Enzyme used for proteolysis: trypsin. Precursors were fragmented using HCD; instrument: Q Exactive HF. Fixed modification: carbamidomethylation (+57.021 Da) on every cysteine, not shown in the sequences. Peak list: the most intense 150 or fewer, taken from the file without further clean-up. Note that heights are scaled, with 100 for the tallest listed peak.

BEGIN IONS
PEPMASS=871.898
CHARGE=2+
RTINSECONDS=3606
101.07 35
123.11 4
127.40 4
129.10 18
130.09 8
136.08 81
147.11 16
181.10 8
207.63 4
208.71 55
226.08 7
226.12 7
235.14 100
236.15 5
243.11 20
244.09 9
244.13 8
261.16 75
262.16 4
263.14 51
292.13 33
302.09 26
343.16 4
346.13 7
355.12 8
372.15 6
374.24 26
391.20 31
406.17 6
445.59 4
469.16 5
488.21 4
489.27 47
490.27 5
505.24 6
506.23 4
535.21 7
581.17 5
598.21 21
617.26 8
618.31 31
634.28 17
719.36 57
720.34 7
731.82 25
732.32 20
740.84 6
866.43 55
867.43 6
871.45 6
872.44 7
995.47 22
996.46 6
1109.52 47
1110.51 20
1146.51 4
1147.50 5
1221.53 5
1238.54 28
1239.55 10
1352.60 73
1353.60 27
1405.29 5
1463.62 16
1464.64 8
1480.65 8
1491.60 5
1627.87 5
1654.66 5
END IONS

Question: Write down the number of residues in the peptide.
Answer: Residues: 14.

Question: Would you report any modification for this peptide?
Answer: No modifications to list.

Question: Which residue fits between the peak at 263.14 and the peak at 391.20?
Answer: For a gap of 128.06, the match is glutamine (Q), with residue mass 128.06.

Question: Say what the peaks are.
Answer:
| m/z | ion |
|---|---|
| 147.11 | y1 +K |
| 261.16 | y2 +N |
| 374.24 | y3 +I |
| 489.27 | y4 +D |
| 618.31 | y5 +E |
| 719.36 | y6 +T |
| 866.43 | y7 +F |
| 995.47 | y8 +E |
| 1109.52 | y9 +N |
| 1352.60 | y11 +NE |
| 1480.65 | y12 +Q |
| 740.84 | y12++ |
| 263.14 | b2 +VY |
| 391.20 | b3 +Q |
| 505.24 | b4 +N |
| 634.28 | b5 +E |
| 129.10 | y1-H2O |
| 130.09 | y1-NH3 |
| 244.13 | y2-NH3 |
| 1221.53 | y10-NH3 |
| 1463.62 | y12-NH3 |
| 731.82 | y12-H2O++ |
| 488.21 | b4-NH3 |
| 617.26 | b5-NH3 |
| 235.14 | a2 |
| 226.08 | int NE-H2O |
| 243.11 | int QN |
| 244.09 | int NE |
| 292.13 | int YQ |
| 343.16 | int DIN |
| 346.13 | int TED |
| 372.15 | int QNE |
| 406.17 | int YQN |
| 535.21 | int YQNE |
| 101.07 | immonium Q |
| 136.08 | immonium Y |
| 236.15 | a2 M+1 |
| 262.16 | y2 M+1 |
| 490.27 | y4 M+1 |
| 732.32 | y12-H2O++ M+1 |
| 867.43 | y7 M+1 |
| 1353.60 | y11 M+1 |

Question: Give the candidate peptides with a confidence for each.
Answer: {"VYQNENEFTEDINK": "confident"}